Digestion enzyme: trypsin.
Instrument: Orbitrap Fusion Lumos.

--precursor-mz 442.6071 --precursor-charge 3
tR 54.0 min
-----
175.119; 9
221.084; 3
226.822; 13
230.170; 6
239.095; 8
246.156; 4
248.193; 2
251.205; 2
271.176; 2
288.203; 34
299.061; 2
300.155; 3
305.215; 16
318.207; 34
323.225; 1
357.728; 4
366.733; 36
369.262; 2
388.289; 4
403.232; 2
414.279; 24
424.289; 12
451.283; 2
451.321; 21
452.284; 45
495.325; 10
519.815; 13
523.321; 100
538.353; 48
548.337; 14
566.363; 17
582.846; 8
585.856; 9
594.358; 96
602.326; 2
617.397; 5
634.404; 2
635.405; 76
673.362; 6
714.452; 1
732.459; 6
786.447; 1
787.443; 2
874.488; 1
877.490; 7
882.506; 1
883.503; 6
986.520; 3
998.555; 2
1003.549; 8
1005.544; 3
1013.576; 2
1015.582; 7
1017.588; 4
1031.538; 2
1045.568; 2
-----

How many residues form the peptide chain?
The peptide has 7 residues.

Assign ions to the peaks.
cleaved tag (305.215), y3^2+ (318.207), y4-H2O^2+ (357.728), y4^2+ (366.733), a1 (424.289), y1 (451.321), b1 (452.284), a2 (495.325), b2 (523.321), y2 (538.353), a3 (566.363), b3 (594.358), y3-H2O (617.397), y3 (635.405), y4-H2O (714.452), y4 (732.459)

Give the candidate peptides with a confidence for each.
1. [TMTpro]-FAAPPSK[TMTpro]	confident, 99%

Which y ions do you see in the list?
y1, y2, y3 and y4.